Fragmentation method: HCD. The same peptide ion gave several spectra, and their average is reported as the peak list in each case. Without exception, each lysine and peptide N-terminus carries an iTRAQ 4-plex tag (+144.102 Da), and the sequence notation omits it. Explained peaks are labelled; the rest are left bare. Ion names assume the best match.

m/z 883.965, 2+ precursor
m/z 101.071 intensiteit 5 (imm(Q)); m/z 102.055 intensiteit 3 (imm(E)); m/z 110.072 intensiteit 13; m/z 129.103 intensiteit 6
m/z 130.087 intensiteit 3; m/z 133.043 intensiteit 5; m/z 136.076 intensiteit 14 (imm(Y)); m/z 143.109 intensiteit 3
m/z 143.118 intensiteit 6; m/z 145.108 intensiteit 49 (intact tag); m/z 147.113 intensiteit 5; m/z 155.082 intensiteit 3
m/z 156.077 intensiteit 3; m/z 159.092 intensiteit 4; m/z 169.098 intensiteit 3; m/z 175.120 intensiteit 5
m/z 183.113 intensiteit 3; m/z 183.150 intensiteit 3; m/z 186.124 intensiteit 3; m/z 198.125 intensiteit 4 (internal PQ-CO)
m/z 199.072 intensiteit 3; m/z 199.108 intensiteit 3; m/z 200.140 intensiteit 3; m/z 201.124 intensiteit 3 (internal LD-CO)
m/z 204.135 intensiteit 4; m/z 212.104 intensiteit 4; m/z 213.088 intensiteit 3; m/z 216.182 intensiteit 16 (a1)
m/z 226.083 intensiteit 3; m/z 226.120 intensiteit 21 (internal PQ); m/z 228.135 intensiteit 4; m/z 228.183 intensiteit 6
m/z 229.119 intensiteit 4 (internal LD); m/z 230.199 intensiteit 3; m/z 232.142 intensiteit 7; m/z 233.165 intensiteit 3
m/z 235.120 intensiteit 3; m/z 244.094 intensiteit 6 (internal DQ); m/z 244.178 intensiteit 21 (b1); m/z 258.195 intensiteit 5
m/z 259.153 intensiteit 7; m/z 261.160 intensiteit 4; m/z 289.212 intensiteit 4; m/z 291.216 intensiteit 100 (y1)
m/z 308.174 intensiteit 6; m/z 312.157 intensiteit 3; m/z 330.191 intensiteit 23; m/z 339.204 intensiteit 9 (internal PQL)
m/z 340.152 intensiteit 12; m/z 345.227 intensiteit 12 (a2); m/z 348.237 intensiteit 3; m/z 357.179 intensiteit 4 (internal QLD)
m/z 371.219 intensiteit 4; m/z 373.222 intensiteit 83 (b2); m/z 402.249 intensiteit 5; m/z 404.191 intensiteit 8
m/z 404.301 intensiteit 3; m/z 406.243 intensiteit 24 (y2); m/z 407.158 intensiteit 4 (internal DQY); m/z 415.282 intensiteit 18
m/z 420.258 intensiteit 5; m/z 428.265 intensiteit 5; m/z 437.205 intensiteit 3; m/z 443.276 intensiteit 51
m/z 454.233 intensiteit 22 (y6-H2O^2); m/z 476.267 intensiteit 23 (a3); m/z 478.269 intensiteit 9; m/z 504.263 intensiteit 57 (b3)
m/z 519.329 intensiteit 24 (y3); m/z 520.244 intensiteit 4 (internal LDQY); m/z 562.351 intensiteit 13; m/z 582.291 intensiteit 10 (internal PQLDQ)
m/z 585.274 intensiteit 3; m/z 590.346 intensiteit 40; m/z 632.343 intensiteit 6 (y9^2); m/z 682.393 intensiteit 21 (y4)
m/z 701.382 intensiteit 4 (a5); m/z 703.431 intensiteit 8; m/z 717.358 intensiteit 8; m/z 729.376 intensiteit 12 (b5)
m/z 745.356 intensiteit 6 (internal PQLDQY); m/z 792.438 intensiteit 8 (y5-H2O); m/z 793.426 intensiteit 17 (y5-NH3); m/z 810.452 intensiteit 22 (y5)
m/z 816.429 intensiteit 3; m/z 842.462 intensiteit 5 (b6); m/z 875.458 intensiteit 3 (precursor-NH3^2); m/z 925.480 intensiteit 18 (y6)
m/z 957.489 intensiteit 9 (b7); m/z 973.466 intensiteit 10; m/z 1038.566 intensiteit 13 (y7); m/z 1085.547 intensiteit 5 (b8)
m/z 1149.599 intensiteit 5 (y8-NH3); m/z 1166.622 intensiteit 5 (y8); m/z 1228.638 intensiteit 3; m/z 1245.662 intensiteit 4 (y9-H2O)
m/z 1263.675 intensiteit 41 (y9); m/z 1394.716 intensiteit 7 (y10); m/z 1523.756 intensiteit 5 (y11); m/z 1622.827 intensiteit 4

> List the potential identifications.
VEMPQLDQYLDK (99%)